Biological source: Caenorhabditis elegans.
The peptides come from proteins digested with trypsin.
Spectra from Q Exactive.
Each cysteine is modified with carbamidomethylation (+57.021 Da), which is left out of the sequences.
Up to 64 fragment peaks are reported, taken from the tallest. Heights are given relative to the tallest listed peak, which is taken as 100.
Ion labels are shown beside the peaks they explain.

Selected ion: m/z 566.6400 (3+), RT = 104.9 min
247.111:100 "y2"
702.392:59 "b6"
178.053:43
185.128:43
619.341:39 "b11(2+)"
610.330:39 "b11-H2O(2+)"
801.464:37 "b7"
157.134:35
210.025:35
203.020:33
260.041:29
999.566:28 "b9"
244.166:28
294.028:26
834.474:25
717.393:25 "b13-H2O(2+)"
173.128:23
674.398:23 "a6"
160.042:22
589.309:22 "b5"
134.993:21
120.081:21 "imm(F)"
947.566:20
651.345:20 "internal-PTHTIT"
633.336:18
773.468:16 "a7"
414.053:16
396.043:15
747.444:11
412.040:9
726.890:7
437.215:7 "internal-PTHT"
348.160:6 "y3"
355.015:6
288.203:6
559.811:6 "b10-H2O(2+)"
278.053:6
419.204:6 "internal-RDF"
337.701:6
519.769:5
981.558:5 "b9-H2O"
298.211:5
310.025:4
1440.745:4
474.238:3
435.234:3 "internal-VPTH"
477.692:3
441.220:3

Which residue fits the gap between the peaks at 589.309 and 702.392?
They sit 113.083 apart, and that matches leucine or isoleucine (L/I) (residue mass 113.084).

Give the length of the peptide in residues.
Residues: 15.

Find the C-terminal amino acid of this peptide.
Methionine, i.e. M.

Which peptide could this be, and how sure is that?
LRDFGIVPTHTITPM
Reliability: firm, 99%

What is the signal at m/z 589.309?
The peak at m/z 589.309 is assigned to b5, which represents the first 5 residues (LRDFG), charge 1+.